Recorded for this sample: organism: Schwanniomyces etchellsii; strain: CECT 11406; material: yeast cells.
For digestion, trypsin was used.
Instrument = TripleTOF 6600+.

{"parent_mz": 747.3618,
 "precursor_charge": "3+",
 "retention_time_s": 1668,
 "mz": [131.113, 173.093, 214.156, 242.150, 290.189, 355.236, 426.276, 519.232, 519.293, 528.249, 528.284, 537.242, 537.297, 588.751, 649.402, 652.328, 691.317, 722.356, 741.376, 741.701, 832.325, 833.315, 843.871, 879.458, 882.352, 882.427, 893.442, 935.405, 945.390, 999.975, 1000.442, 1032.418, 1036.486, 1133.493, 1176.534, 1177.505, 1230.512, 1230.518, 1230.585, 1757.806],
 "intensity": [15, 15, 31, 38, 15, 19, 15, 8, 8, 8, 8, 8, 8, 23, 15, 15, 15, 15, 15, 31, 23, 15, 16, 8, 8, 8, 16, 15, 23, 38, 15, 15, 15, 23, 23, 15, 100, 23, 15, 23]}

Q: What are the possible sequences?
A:
1. QLLQAIEDVPTSLC[Carbamidomethyl]C[Carbamidomethyl]HAER: secure

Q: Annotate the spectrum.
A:
mz,ion
214.156,a2
242.150,b2
355.236,b3
537.297,b5-NH3
649.402,b6-H2O
741.701,parent-NH3(3+)
832.325,y6
843.871,y14(2+)
945.390,y7
999.975,y17(2+)
1032.418,y8
1133.493,y9
1230.518,y10
1757.806,y15

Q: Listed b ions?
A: b2 and b3.